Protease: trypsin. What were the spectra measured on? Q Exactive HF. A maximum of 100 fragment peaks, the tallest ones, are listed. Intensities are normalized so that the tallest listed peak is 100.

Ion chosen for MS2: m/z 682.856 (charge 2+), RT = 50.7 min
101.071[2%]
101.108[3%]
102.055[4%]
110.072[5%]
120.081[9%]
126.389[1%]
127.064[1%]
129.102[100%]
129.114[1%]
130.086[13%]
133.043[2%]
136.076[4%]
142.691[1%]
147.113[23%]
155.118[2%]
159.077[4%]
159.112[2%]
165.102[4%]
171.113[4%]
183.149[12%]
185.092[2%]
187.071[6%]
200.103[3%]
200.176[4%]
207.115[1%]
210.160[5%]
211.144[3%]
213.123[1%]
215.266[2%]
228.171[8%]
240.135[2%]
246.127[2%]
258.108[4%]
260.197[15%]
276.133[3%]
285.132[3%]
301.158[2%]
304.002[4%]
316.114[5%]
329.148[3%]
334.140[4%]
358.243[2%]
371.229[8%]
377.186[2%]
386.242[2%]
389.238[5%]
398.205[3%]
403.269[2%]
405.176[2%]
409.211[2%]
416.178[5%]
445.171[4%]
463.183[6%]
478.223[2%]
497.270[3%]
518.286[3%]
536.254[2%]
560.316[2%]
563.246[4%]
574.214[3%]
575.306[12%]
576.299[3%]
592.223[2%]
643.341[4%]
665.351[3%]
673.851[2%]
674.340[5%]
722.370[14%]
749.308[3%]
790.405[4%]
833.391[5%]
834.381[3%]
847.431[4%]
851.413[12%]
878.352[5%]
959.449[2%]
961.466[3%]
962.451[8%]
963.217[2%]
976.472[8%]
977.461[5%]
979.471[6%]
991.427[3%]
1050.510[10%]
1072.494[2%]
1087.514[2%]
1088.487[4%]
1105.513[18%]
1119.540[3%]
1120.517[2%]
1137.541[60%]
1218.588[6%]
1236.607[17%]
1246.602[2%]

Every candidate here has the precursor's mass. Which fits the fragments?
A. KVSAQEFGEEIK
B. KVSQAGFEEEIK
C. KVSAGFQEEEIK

A, i.e. KVSAQEFGEEIK.

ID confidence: confident, 99%
What each peak is:
147.113,y1+
260.197,y2+
389.238,y3+
518.286,y4+
575.306,y5+
722.370,y6+
851.413,y7+
979.471,y8+
1050.510,y9+
1137.541,y10+
1236.607,y11+
228.171,b2+
386.242,b4+
643.341,b6+
790.405,b7+
847.431,b8+
976.472,b9+
1105.513,b10+
1218.588,b11+
129.102,y1-H2O+
130.086,y1-NH3+
371.229,y3-H2O+
834.381,y7-NH3+
961.466,y8-H2O+
962.451,y8-NH3+
1119.540,y10-H2O+
1120.517,y10-NH3+
210.160,b2-H2O+
211.144,b2-NH3+
497.270,b5-NH3+
959.449,b9-NH3+
1087.514,b10-H2O+
1088.487,b10-NH3+
101.108,a1+
200.176,a2+
358.243,a4+
673.851,parent-H2O++
674.340,parent-NH3++
159.077,internal SA
187.071,internal GE
200.103,internal AQ
258.108,internal QE
316.114,internal GEE
329.148,internal AQE
334.140,internal EFG
405.176,internal QEF
416.178,internal SAQE
463.183,internal EFGE
101.071,imm(Q)
102.055,imm(E)
120.081,imm(F)